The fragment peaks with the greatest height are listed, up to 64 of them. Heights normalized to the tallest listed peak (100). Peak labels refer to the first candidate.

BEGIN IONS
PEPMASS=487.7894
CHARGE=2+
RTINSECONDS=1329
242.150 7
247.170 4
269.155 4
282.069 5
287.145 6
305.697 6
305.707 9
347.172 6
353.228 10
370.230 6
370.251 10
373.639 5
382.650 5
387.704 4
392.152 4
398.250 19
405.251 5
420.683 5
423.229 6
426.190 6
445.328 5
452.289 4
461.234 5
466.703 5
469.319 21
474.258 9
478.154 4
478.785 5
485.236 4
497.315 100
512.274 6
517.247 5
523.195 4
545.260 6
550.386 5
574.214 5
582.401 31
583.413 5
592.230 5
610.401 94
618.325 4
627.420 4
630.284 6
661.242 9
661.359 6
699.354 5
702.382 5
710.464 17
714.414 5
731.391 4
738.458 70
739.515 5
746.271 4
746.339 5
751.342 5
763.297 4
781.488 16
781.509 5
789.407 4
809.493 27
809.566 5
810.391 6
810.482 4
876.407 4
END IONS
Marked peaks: b4 at 398.250 | b5 at 497.315 | b6 at 610.401 | b6 2+ at 305.707 | b7 at 738.458 | b8 at 809.493 | b8 2+ at 405.251 | y3-H2O at 347.172 | y4-NH3 at 461.234 | a4 at 370.251 | a5 at 469.319 | a7 at 710.464 | prec-H2O 2+ at 478.785 | internal IQ at 242.150
Peptide candidates:
1) RAAVVIQAF, probability 0.95
PTMs: none | Chemical formula: C45H75N13O11 | Calculated monoisotopic mass: 973.5709 Da | Precursor error: -6.8 ppm | Matched intensity: 57% | Bonds covered: 5 of 8 | Protein: Unconventional myosin-Vb (MYO5B, Q9ULV0) | Position in protein: 837-845 | Protein's organism: Homo sapiens | Stretches of unproven order: R1-V4

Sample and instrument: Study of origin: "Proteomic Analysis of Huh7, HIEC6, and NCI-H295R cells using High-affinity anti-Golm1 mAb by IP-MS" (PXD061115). Sample: Homo sapiens. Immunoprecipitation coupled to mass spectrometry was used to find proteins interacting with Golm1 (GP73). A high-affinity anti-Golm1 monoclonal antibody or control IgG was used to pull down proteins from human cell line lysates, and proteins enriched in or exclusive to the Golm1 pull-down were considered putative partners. The sample: strain: NCI-H295R; treatment: control IgG pull-down; extract: immunoprecipitation. Cleavage enzyme: trypsin. The spectra were recorded on Bruker Daltonics timsTOF series.